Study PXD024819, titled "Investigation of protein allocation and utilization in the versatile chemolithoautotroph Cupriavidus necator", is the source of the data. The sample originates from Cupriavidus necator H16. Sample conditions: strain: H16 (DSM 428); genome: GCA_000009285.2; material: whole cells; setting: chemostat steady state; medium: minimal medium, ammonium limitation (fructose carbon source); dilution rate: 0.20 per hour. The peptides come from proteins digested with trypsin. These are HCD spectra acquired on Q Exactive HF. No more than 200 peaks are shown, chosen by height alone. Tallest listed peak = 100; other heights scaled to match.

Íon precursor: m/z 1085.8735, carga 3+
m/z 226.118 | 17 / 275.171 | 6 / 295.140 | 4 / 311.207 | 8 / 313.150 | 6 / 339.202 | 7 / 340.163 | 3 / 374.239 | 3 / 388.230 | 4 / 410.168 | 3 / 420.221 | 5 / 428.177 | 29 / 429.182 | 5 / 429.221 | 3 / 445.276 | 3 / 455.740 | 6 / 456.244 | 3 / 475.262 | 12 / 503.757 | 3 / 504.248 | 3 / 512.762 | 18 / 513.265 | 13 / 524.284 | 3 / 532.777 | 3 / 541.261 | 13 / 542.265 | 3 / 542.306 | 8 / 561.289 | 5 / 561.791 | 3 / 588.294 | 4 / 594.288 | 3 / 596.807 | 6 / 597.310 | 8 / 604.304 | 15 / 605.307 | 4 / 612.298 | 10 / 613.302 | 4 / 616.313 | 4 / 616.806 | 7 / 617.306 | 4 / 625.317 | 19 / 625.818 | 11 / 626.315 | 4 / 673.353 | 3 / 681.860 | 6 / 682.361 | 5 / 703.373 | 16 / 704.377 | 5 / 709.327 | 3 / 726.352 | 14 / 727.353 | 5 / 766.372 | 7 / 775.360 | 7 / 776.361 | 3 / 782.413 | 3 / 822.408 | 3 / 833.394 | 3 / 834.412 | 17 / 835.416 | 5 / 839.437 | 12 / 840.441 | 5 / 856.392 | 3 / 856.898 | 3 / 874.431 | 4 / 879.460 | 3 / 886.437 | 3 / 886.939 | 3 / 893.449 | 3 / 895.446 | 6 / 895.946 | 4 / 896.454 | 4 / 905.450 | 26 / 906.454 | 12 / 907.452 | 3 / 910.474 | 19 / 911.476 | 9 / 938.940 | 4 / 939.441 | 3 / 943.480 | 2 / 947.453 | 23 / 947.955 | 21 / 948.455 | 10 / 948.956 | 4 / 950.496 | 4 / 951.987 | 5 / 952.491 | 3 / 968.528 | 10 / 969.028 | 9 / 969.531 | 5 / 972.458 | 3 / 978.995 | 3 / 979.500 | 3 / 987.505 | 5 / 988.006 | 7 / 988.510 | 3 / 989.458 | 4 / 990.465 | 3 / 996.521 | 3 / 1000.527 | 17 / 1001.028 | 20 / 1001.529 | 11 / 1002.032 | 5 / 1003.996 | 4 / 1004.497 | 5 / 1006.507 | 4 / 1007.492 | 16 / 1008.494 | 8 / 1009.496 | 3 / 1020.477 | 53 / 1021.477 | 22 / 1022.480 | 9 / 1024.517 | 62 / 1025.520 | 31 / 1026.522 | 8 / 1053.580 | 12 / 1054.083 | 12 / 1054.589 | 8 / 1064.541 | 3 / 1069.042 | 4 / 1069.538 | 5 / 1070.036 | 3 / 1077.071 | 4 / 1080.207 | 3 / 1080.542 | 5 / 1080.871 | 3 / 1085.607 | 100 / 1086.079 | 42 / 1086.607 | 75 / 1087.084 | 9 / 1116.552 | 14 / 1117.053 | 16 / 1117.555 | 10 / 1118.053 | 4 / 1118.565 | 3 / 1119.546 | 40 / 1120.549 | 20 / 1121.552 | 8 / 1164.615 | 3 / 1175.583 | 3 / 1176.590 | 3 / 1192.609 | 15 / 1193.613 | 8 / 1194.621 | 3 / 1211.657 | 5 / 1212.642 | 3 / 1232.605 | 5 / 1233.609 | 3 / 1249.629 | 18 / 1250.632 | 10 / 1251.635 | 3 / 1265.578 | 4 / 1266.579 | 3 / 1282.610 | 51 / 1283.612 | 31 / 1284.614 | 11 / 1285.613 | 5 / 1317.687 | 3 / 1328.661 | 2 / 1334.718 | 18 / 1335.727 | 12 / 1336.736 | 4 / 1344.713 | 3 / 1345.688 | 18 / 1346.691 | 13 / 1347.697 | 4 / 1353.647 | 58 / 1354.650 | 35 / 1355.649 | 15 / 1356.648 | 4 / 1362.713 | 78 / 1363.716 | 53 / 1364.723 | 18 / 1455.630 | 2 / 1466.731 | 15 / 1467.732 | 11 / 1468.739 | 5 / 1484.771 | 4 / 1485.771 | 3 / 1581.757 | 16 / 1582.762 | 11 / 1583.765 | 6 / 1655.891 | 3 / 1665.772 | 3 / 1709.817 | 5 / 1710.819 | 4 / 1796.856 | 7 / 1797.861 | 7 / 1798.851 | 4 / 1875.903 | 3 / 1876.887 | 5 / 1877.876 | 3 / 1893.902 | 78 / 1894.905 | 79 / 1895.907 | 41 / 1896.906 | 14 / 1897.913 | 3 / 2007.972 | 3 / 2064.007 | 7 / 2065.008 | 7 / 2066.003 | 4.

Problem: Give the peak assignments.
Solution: y17 13C (1894.905); b14 (1362.713); y17 (1893.902); b10 (1024.517); y12 (1353.647); b14 13C (1363.716); y9 (1020.477); y11 (1282.610); y17 13C2 (1895.907); y10 (1119.546); y12 13C (1354.650); y11 13C (1283.612); b10 13C (1025.520); int PSQD (428.177); y8 (905.450); y17(2+) (947.453); y9 13C (1021.477); y17(2+) 13C (947.955); y10 13C (1120.549); b13(2+) (625.317); b9 (910.474); a14 (1334.718); b14 13C2 (1364.723); b10(2+) (512.762); b14-NH3 (1345.688); b13 (1249.629); int PAG (226.118); y7 (834.412); b10-NH3 (1007.492); y21(2+) 13C (1117.053); y6 (703.373); y14 (1581.757); y13 (1466.731); b12 (1192.609); y12 13C2 (1355.649); y5 (604.304); y21(2+) (1116.552); y17 13C3 (1896.906); b7 (726.352); b10(2+) 13C (513.265); int PSQDI (541.261); b14-NH3 13C (1346.691); a14 13C (1335.727); b8 (839.437); y4 (475.262); y8 13C (906.454); y14 13C (1582.762); b13(2+) 13C (625.818); y11 13C2 (1284.614); y13 13C (1467.732); y17(2+) 13C2 (948.455); b13 13C (1250.632); y21(2+) 13C2 (1117.555); int PSQDIA (612.298); y9 13C2 (1022.480); b9 13C (911.476); b10-NH3 13C (1008.494); b12 13C (1193.613); b10 13C2 (1026.522); y10 13C2 (1121.552); b6 (597.310); b13-NH3(2+) (616.806); y16 (1796.856); y16 13C (1797.861); int PAGL (339.202); b20(2+) 13C (988.006); y19 (2064.007); y19 13C (2065.008); int PSQ (313.150); y14 13C2 (1583.765); b18(2+) (895.446); b12(2+) (596.807); b14(2+) (681.860); b9(2+) (455.740); y7 13C (835.416); b7 13C (727.353); b21(2+) 13C (1069.538); y15 (1709.817); b20(2+) (987.505); b11(2+) (561.289); b14(2+) 13C (682.361); p-NH3(3+) 13C (1080.542); b8(2+) (420.221); int PSQD 13C (429.182); b19(2+) (951.987); b13-NH3 (1232.605); y6 13C (704.377); y13 13C2 (1468.739); b8 13C (840.441); y17-NH3 (1876.887); y18(2+) 13C (1004.497); y11 13C3 (1285.613); b12-NH3(2+) (588.294); b13-H2O(2+) (616.313); y3 (388.230); b18(2+) 13C (895.946); b13-NH3(2+) 13C (617.306); b10-H2O (1006.507); y21(2+) 13C3 (1118.053); y11-NH3 (1265.578); int PSQ-H2O (295.140); y15 13C (1710.819); b18(2+) 13C2 (896.454); b14-NH3 13C2 (1347.697); y17(2+) 13C3 (948.956); y5 13C (605.307); y17-NH3(2+) (938.940); b21(2+) (1069.042); a14 13C2 (1336.736); y19 13C2 (2066.003); b13(2+) 13C2 (626.315); y12 13C3 (1356.648); y16 13C2 (1798.851); y18(2+) (1003.996); int PSQDIA 13C (613.302); b20(2+) 13C2 (988.510); b12-NH3 (1175.583); b20-NH3(2+) (978.995); b9-NH3 (893.449); int NPAG (340.163); p-NH3(3+) (1080.207); b14-NH3(2+) (673.353); b10-NH3(2+) (504.248); b18-NH3(2+) (886.939); a10 (996.521); b19(2+) 13C (952.491); y17-NH3 13C (1877.876); b12 13C2 (1194.621); b12-NH3 13C (1176.590); b21(2+) 13C2 (1070.036); b13-NH3 13C (1233.609); y11-NH3 13C (1266.579); b9(2+) 13C (456.244); y8 13C2 (907.452); b13 13C2 (1251.635); b11(2+) 13C (561.791); b20-NH3(2+) 13C (979.500); b10-NH3 13C2 (1009.496); b8-NH3 (822.408); b4 (429.221); int PSQDI 13C (542.265); b18-H2O(2+) (886.437); y17-NH3(2+) 13C (939.441); y17-H2O (1875.903); a12 (1164.615); b7-NH3 (709.327); b14-H2O (1344.713); p-NH3(3+) 13C2 (1080.871); b10-H2O(2+) (503.757); b19-NH3(2+) (943.480)

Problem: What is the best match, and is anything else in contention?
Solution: QGRSPAEIANPAGLPSQDIAYVDAMVESNVR
Reliability: secure, 99%

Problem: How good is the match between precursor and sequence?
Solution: -0.1 ppm, based on a calculated m/z of 1085.8736.

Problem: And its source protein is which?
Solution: NAD-reducing hydrogenase HoxS subunit alpha (hoxF, P22317), residues 150 to 180.

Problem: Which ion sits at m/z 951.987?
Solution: The peak at m/z 951.987 comes from b19(2+), that is, the first 19 residues (QGRSPAEIANPAGLPSQDI), charge 2+.